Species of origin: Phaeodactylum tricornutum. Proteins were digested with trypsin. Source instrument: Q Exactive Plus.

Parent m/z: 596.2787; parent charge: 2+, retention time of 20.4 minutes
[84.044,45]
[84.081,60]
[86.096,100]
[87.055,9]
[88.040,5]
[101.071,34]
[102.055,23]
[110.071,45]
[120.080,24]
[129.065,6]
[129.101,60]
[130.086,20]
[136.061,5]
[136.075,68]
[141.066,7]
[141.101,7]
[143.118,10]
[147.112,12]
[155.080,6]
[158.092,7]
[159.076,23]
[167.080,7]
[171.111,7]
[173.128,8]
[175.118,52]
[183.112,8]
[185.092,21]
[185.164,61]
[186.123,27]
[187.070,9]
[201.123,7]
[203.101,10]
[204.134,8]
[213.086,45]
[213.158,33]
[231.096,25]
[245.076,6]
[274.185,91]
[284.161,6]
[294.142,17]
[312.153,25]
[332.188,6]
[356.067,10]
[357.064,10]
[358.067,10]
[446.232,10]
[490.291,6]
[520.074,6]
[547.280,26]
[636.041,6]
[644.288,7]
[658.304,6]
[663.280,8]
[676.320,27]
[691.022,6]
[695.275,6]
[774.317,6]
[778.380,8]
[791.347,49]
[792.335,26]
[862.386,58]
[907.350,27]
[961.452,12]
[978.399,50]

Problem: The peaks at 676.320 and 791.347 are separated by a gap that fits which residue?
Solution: Between the peaks lies a gap of 115.027, matching aspartate (D), for which the residue mass is 115.027.

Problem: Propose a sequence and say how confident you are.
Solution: ETVADETGDVR (very strong)

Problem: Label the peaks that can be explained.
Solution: 84.044: immonium E-H2O, 88.040: immonium D, 102.055: a1, 158.092: y1-NH3, 175.118: y1, 203.101: a2, 213.086: b2-H2O, 231.096: b2, 274.185: y2, 312.153: b3-H2O, 446.232: y4, 547.280: y5, 658.304: y6-H2O, 676.320: y6, 774.317: y7-NH3, 791.347: y7, 862.386: y8, 961.452: y9

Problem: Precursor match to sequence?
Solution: The deviation from the calculated m/z of 596.2780 is +1.1 ppm.

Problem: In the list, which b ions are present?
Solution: b2.